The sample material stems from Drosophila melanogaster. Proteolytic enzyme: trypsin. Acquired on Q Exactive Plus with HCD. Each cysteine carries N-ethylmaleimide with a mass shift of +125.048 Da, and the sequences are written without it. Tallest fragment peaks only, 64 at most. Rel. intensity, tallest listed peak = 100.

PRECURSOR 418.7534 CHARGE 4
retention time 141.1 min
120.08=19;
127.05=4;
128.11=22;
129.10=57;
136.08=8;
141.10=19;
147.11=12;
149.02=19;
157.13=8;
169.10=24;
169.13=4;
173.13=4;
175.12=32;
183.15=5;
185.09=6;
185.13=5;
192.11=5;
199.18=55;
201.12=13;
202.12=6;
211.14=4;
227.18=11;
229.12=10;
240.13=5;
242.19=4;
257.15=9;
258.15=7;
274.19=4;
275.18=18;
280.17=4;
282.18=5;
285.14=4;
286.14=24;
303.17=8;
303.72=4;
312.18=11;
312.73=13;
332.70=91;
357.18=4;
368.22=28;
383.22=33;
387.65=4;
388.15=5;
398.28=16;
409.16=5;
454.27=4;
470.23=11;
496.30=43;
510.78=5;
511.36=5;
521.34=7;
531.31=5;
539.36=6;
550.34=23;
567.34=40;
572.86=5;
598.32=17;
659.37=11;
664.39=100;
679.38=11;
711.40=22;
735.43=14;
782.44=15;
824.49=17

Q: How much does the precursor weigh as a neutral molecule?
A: The value is 1670.984 Da, the product of (m/z − 1.00728) and 4.

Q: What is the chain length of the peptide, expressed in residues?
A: Length: 16 residues.

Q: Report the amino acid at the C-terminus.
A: That is arginine (R).

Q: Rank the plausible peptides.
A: {"LIKPSIGDLAPALAHR": "99%"}

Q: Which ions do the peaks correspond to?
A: y1 +R = 175.12 | y2 +H = 312.18 | y3 +A = 383.22 | y3^2 = 192.11 | y4 +L = 496.30 | y5 +A = 567.34 | y6 +P = 664.39 | y6^2 = 332.70 | y7 +A = 735.43 | y7^2 = 368.22 | y10^2 +GDL = 510.78 | y13^2 +PSI = 659.37 | b2 +LI = 227.18 | b5 +KPS = 539.36 | b8 +IGD = 824.49 | b3-H2O^2 = 169.13 | b5-H2O = 521.34 | a2 = 199.18 | a5 = 511.36 | int AP-CO = 141.10 | int LA-CO = 157.13 | int AP = 169.10 | int SI-CO = 173.13 | int PS = 185.09 | int LA = 185.13 | int SI = 201.12 | int DL = 229.12 | int APA = 240.13 | int IK = 242.19 | int SIG = 258.15 | int LAP = 282.18 | int IGD = 286.14 | int GDLA = 357.18 | int PSIGD = 470.23

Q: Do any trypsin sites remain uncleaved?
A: No, none.

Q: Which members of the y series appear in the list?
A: y1, y2, y3, y4, y5, y6, y7, y10 and y13.

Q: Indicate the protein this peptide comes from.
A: Protein mini spindles (msps, Q9VEZ3), residues 893 to 908 (shared; other genes: 1).

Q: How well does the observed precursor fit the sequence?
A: The calculated m/z is 418.7531, so the error is +0.8 ppm.